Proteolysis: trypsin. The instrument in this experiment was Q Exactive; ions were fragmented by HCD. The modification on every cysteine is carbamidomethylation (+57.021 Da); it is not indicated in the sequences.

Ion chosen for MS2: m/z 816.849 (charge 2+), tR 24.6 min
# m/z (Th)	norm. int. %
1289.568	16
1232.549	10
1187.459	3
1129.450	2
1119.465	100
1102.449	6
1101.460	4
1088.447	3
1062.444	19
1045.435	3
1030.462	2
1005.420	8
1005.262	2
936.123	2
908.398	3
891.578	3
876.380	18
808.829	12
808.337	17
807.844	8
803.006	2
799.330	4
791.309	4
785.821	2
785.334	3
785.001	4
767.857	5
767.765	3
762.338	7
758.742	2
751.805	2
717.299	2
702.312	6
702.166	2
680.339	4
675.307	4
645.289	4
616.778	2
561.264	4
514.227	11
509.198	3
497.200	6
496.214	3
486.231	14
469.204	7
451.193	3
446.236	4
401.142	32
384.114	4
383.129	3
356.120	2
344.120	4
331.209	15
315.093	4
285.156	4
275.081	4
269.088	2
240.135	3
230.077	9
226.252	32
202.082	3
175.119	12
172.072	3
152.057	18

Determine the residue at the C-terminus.
Arginine, symbol R.

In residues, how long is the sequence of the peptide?
Length: 16 residues.

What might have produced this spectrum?
NDNGIGGENSNDDGVR
Probability: 99%

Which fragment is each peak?
internal NG at 172.072, y_1 at 175.119, a_2 at 202.082, b_2 at 230.077, internal NGI at 285.156, y_3 at 331.209, b_3 at 344.120, b_4-H2O at 383.129, b_4-NH3 at 384.114, b_4 at 401.142, y_4 at 446.236, a_5 at 486.231, b_5-H2O at 496.214, b_5-NH3 at 497.200, b_5 at 514.227, y_5 at 561.264, y_12^2+ at 616.778, y_13^2+ at 645.289, y_6 at 675.307, y_14^2+ at 702.312, y_7 at 762.338, parent-H2O^2+ at 807.844, parent-NH3^2+ at 808.337, y_8 at 876.380, y_9 at 1005.420, y_10 at 1062.444, y_11-H2O at 1101.460, y_11 at 1119.465, b_12 at 1187.459, y_12 at 1232.549, y_13 at 1289.568